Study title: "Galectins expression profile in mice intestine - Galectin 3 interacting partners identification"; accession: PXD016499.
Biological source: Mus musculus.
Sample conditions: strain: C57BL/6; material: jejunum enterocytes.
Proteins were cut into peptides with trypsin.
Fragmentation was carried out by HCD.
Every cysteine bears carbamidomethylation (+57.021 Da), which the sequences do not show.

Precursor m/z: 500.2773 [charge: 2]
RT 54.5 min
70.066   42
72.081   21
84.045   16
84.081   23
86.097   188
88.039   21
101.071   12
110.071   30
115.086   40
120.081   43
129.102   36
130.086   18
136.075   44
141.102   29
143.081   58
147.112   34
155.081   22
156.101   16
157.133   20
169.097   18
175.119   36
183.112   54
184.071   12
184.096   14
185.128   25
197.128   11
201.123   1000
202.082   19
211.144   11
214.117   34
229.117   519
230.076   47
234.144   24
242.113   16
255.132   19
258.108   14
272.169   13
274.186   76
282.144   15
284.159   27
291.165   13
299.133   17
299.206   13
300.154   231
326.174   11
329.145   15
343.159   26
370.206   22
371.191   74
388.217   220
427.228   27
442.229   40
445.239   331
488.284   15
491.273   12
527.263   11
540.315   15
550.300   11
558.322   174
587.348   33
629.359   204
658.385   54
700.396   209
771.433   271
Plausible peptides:
  DLAAALGPGSK	99%
Formula: C43H74N12O15; Calculated monoisotopic mass: 998.5397 Da; Mass error: +0.4 ppm; Share of listed intensity explained: 84%; Bond coverage: 9 of 10; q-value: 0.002; Measured neutral mass: 998.540 Da; Termini: one end was not made by the enzyme; Stretches of unproven order: D1-L2
Annotated peaks:
| m/z | ion |
|---|---|
| 70.066 | imm. P |
| 84.081 | imm. K-17 |
| 86.097 | imm. L/I |
| 88.039 | a1 |
| 115.086 | int. AA-28 |
| 129.102 | y1-18 |
| 130.086 | y1-17 |
| 143.081 | int. AA |
| 147.112 | y1 |
| 155.081 | int. GP |
| 157.133 | int. LA-28 |
| 185.128 | int. LA |
| 201.123 | a2 |
| 214.117 | y5-18(2+) |
| 229.117 | b2 |
| 234.144 | y2 |
| 242.113 | int. PGS |
| 282.144 | b3-18 |
| 291.165 | y3 |
| 299.133 | int. GPGS |
| 300.154 | b3 |
| 370.206 | y4-18 |
| 371.191 | b4 |
| 388.217 | y4 |
| 427.228 | y5-18 |
| 442.229 | b5 |
| 445.239 | y5 |
| 491.273 | prec-18(2+) |
| 540.315 | y6-18 |
| 558.322 | y6 |
| 629.359 | y7 |
| 700.396 | y8 |
| 771.433 | y9 |